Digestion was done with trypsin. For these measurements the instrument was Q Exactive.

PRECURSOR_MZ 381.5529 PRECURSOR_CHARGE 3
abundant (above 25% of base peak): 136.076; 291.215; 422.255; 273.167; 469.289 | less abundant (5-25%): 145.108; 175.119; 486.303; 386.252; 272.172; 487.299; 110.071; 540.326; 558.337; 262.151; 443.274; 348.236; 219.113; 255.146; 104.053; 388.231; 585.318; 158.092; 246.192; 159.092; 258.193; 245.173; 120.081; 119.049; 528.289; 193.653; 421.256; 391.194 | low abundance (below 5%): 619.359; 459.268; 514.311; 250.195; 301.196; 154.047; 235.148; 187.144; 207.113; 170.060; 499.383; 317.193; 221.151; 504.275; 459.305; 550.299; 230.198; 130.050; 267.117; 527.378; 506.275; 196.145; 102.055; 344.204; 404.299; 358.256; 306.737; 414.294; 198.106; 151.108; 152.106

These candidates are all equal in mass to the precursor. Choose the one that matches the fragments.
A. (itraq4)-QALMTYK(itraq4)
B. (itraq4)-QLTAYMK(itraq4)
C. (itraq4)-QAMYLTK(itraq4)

(itraq4)-QLTAYMK(itraq4), choice B.

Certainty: almost certain
Fragment ions: immonium M (104.053), immonium Y (136.076), tag ion (145.108), a1 (245.173), b1 (273.167), y1 (291.215), a2 (358.256), b2 (386.252), y2 (422.255), a3 (459.305), b3-H2O (469.289), b3 (487.299), b4-H2O (540.326), b4 (558.337), y3 (585.318)